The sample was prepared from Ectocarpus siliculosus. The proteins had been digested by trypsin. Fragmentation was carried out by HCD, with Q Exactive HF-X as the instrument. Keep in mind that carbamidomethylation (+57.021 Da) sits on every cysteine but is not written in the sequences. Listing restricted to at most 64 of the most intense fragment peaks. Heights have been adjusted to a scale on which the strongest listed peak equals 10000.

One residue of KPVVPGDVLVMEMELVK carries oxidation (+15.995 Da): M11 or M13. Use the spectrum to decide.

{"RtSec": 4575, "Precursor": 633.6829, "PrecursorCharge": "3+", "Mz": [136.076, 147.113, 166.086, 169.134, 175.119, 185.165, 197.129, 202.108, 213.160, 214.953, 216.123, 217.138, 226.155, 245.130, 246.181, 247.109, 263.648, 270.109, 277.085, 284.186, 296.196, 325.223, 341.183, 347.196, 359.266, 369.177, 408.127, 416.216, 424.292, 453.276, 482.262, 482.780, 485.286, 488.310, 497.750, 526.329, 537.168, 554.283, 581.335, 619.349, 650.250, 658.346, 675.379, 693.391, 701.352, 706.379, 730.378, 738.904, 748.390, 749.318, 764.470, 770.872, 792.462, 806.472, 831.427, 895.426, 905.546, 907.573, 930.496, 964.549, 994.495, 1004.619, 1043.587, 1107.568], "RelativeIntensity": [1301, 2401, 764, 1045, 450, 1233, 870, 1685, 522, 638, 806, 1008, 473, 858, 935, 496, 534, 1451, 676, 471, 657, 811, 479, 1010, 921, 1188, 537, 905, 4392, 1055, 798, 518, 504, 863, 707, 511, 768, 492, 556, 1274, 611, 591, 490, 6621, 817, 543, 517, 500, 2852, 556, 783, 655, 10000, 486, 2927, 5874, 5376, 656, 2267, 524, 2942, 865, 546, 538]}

Site assignment: M11 (KPVVPGDVLVM[Oxidation]EMELVK). The assignment to M11 agrees with y5+ at 619.349 and y6+ at 748.390, while the assignment to M13 does not.

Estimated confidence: near certain
Assignments:
mz,ion
147.113,y1+
246.181,y2+
359.266,y3+
488.310,y4+
619.349,y5+
748.390,y6+
895.426,y7+
994.495,y8+
497.750,y8++
226.155,b2+
325.223,b3+
424.292,b4+
693.391,b7+
347.196,b7++
792.462,b8+
905.546,b9+
453.276,b9++
1004.619,b10+
730.378,y6-H2O+
831.427,y7-CH4SO+
930.496,y8-CH4SO+
1043.587,y9-CH4SO+
675.379,b7-H2O+
764.470,a8+
169.134,int PV-CO
185.165,int VL-CO
197.129,int PV
213.160,int VL
247.109,int VM[Oxidation]
270.109,int PGD
277.085,int M[Oxidation]E
296.196,int PVV
369.177,int VPGD
408.127,int M[Oxidation]EM
482.262,int PGDVL
537.168,int M[Oxidation]EME